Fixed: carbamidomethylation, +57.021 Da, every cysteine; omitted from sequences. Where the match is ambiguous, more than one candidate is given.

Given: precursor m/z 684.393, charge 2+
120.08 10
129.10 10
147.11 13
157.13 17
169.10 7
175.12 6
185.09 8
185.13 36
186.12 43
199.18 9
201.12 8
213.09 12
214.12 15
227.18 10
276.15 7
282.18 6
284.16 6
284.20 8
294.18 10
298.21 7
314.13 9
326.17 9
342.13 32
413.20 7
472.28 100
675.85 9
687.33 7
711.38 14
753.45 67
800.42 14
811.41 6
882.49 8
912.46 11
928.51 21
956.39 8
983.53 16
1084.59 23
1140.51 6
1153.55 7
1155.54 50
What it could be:
* LAVTTEPAIPVEK, probability 99%
PTMs: none; Monoisotopic mass: 1366.7708 Da; Explained intensity: 50%; Backbone bonds with an ion: 8 of 12; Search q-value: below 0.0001; Precursor neutral mass: 1366.771 Da; Stretches of unproven order: L1-A2, P7-I9, P10-V11
Ions assigned:
129.10  y(1)-H2O
147.11  y(1)
157.13  a(2)
169.10  int PA
185.13  b(2)
201.12  int VT
276.15  y(2)
282.18  int PAI
284.20  b(3)
326.17  int PVE
472.28  y(4)
753.45  y(7)
882.49  y(8)
983.53  y(9)
1084.59  y(10)

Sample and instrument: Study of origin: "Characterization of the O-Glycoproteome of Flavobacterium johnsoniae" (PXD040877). The sample material stems from Flavobacterium johnsoniae UW101. Sample conditions: strain: UW101; extract: SDS-PAGE gel bands, trypsin digest. Digestion: trypsin. The experiment used Orbitrap Fusion Lumos as its mass spectrometer.